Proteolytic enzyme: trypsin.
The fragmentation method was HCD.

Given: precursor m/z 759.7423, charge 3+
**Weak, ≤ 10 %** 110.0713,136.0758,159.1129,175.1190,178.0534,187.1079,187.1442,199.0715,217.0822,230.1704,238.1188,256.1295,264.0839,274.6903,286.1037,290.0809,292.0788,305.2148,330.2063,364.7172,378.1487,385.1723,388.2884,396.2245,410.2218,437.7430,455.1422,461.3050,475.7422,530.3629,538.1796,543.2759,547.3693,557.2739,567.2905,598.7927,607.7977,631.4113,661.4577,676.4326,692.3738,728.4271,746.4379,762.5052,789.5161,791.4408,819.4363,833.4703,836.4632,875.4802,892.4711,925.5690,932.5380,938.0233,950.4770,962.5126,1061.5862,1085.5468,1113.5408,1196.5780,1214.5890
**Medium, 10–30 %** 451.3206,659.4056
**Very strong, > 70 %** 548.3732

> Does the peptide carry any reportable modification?
Yes, it carries a TMTpro tag on K6, carbamidomethylation on C8 and a TMTpro tag on K14.

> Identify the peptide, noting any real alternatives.
* VSSEPK[TMTpro]EC[Carbamidomethyl]MYTIPK[TMTpro]: 0.99

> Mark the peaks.
548.37 is y_2; 451.32 is y_1; 659.41 is int. EPK[TMTpro]; 661.46 is y_3; 274.69 is y_2^2; 530.36 is y_2-H2O; 762.51 is y_4; 305.21 is whole tag; 819.44 is int. PK[TMTpro]EC[Carbamidomethyl]; 136.08 is imm Y; 256.13 is b_3-H2O; 950.48 is int. PK[TMTpro]EC[Carbamidomethyl]M; 925.57 is y_5; 1113.54 is int. PK[TMTpro]EC[Carbamidomethyl]MY; 187.11 is b_2; 938.02 is y_10^2; 292.08 is int. C[Carbamidomethyl]M; 1061.59 is b_7; 217.08 is int. SE; 932.54 is b_6; 159.11 is a_2; 385.17 is b_4-H2O; 199.07 is int. SE-H2O; 746.44 is int. SEPK[TMTpro]; 290.08 is int. EC[Carbamidomethyl]; 264.08 is int. C[Carbamidomethyl]M-CO; 455.14 is int. C[Carbamidomethyl]MY

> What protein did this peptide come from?
Titin (Ttn, A2ASS6, Mus musculus), residues 18056 to 18069.

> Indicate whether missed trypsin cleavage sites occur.
Yes: after K6 (1 in all).

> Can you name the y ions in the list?
y1, y2, y3, y4, y5 and y10.